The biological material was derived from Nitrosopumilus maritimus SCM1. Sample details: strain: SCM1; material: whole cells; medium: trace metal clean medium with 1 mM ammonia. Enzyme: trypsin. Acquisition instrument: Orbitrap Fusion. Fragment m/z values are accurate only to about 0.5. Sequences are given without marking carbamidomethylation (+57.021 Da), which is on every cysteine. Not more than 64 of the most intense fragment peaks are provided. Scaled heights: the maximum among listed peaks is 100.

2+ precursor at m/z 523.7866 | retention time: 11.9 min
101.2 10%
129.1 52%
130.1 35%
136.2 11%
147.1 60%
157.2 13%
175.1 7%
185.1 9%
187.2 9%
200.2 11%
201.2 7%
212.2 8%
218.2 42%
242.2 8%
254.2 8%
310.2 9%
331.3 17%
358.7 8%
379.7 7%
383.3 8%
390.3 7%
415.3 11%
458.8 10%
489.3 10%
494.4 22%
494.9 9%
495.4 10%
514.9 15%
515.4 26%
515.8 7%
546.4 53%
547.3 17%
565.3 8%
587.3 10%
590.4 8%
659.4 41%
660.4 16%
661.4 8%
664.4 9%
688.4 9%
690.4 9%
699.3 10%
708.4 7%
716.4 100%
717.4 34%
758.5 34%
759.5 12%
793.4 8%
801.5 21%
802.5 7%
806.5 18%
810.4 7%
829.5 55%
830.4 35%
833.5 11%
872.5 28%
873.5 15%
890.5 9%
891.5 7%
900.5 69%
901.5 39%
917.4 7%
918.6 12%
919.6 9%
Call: RPEGFELAK
Posterior probability: 99%
Mods: none
Theoretical neutral mass: 1045.5556 Da
Mass error: +2.9 ppm
Intensity explained: 55%
Protein: Anhydromevalonate phosphate decarboxylase (Nmar_1597, A9A615)
Precursor neutral mass: 1045.559 Da
Peaks accounted for:
y1 147.1
y2 218.2
y3 331.3
y6 664.4
y7 793.4
y8 890.5
b2 254.2
b3 383.3
b5 587.3
b6 716.4
b7 829.5
b7^2+ 415.3
b8 900.5
y2-H2O 200.2
y5-NH3 590.4
b6-NH3 699.3
a6 688.4
a7 801.5
a1 or y1-H2O 129.1
y8-H2O or a8 872.5
parent-H2O^2+ 514.9
b6 isotope 717.4
b7 isotope 830.4
b8 isotope 901.5